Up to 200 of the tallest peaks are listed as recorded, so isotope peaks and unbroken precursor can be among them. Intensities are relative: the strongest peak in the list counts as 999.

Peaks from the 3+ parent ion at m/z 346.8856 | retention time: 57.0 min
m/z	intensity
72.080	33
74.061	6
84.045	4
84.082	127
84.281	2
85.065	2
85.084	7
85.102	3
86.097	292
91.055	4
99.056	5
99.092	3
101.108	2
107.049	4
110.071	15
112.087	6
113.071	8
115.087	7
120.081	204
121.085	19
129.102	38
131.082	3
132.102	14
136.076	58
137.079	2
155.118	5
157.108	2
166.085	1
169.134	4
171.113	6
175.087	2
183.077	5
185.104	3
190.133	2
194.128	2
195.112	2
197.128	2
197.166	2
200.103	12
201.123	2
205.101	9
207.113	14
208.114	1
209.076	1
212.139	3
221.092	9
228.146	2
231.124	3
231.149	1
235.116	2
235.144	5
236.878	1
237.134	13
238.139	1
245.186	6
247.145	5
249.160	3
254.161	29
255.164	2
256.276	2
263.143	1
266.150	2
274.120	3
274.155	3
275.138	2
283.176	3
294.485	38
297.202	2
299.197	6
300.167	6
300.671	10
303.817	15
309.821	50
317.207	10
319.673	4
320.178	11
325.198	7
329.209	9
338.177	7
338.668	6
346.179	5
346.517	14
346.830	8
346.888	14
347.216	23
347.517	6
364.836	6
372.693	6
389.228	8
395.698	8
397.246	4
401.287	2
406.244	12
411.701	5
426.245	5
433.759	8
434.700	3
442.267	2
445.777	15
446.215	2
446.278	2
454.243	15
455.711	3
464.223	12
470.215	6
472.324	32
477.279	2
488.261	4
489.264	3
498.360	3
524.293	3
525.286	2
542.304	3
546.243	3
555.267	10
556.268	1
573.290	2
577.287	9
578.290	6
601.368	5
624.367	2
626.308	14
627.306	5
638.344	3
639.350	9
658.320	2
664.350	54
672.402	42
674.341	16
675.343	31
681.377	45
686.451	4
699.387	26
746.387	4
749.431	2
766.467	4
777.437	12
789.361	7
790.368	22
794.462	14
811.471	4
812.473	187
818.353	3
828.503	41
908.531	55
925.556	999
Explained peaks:
mz,ion
925.556,y8
86.097,imm L/I
908.531,y8-NH3
681.377,PRAEAR internal
672.402,y6
828.503,y7
472.324,y4
254.161,PR internal
454.243,PRAE internal
132.102,y1
794.462,b7
406.244,y7-NH3++
777.437,b7-NH3
325.198,PRA internal
112.087,imm R-NH3
245.186,y2
601.368,y5
766.467,a7
84.045,imm E-H2O
811.471,y7-NH3
255.164,PR internal iso1
401.287,y3
228.146,RA internal
Call: LPRAEARLL, probability 0.99
Elemental formula: C46H83N15O12; Calculated monoisotopic mass: 1037.6346 Da; Mass error: +0.4 ppm; From protein: Protein PML (PML, P29590); Location: 790-798; Order not shown by the fragments: none

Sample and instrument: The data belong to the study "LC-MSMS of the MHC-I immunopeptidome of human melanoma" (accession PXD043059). Biological source: Homo sapiens. The sample: extract: MHC class I immunoprecipitated peptides. Prep note: protease digestion skipped. The data come from orbitrap.